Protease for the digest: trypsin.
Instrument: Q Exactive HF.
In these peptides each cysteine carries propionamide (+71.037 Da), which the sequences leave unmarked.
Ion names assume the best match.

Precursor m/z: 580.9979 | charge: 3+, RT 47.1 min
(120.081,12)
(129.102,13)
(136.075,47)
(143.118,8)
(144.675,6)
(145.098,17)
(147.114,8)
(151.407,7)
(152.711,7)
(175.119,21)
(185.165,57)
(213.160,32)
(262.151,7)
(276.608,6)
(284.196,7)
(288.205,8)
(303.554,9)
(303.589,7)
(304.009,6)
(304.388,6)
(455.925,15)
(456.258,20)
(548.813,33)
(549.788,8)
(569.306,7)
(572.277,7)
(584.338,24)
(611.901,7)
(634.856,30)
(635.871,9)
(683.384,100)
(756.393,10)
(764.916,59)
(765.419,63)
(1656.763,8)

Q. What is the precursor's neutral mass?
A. 1739.972 Da, found by subtracting 1.00728 from the m/z and multiplying the difference by 3.

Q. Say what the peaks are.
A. 175.119 [y1+]; 288.205 [y2+]; 548.813 [y9++]; 584.338 [y10++]; 634.856 [y11++]; 683.384 [y12++]; 455.925 [y12+++]; 764.916 [y13++]; 213.160 [b2+]; 756.393 [y13-NH3++]; 185.165 [a2+]; 136.075 [imm. Y]; 456.258 [y12+++ isotope]; 765.419 [y13++ isotope]

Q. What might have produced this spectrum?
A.
  VIYPTAPPRPYTPLR (prob. 0.99)